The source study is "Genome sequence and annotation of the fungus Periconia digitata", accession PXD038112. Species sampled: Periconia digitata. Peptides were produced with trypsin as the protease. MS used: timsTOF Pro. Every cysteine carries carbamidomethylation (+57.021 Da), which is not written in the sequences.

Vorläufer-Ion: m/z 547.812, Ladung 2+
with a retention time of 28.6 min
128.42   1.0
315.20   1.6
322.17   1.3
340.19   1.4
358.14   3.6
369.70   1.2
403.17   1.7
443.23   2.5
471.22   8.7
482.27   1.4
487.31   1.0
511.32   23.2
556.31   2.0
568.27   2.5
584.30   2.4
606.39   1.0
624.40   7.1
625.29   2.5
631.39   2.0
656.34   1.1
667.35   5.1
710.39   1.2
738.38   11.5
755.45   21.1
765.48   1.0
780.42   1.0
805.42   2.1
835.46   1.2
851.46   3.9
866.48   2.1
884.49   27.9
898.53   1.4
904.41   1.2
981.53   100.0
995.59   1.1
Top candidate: IPEMIPVAPK
Estimated confidence: near certain
Mods: none
Calculated monoisotopic mass: 1093.6206 Da
Cleavages seen: 7 of 9
Taxon: Periconia digitata
Observed mass: 1093.609 Da
Stretches of unproven order: P6-V7, P9-K10
Annotation: y9 = 981.53, y8 = 884.49, y5 = 511.32, y7 = 755.45, b4 = 471.22, y6 = 624.40, b8 = 851.46, a4 = 443.23, b5 = 584.30, y8-H2O = 866.48, a5 = 556.31, y3 = 315.20, y9-H2O^2 = 482.27, b3 = 340.19, b3-H2O = 322.17, b7 = 780.42